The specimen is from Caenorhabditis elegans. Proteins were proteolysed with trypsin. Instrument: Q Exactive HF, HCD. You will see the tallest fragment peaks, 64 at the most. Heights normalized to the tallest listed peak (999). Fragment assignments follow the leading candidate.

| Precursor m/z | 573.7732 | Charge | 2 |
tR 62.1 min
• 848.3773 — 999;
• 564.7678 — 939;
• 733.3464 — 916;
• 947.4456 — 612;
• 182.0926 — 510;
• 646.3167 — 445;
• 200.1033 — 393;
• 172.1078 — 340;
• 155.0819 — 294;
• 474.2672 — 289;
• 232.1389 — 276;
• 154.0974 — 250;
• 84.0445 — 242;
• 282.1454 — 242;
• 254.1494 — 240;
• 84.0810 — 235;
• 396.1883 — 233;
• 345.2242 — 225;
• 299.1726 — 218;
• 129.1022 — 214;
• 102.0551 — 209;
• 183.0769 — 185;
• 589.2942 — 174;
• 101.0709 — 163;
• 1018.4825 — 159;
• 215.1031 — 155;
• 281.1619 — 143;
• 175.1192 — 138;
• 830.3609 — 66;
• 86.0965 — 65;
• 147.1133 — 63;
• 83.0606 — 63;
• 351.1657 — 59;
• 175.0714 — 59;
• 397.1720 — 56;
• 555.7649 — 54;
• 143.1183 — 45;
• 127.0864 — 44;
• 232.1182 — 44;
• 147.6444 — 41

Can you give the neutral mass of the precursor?
Result 1145.532 Da; calc: (m/z − 1.00728) × 2.

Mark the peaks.
| m/z | ion |
|---|---|
| 175.1192 | y1 +R |
| 232.1389 | y2 +G |
| 345.2242 | y3 +I |
| 474.2672 | y4 +E |
| 589.2942 | y5 +D |
| 646.3167 | y6 +G |
| 733.3464 | y7 +S |
| 848.3773 | y8 +D |
| 947.4456 | y9 +V |
| 1018.4825 | y10 +A |
| 200.1033 | b2 +QA |
| 299.1726 | b3 +V |
| 830.3609 | y8-18 |
| 182.0926 | b2-18 |
| 183.0769 | b2-17 |
| 281.1619 | b3-18 |
| 282.1454 | b3-17 |
| 396.1883 | b4-18 |
| 397.1720 | b4-17 |
| 101.0709 | a1 |
| 172.1078 | a2 |
| 564.7678 | precursor-18^2 |
| 215.1031 | int VD |
| 84.0445 | Imm-E-18 |
| 86.0965 | Imm-L/I |
| 102.0551 | Imm-E |

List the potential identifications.
QAVDSGDEIGR [confident]

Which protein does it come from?
Reticulon-like protein (ret-1, G5EDI2), residues 2854 to 2864.

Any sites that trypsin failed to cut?
No missed sites.

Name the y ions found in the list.
y1, y2, y3, y4, y5, y6, y7, y8, y9 and y10.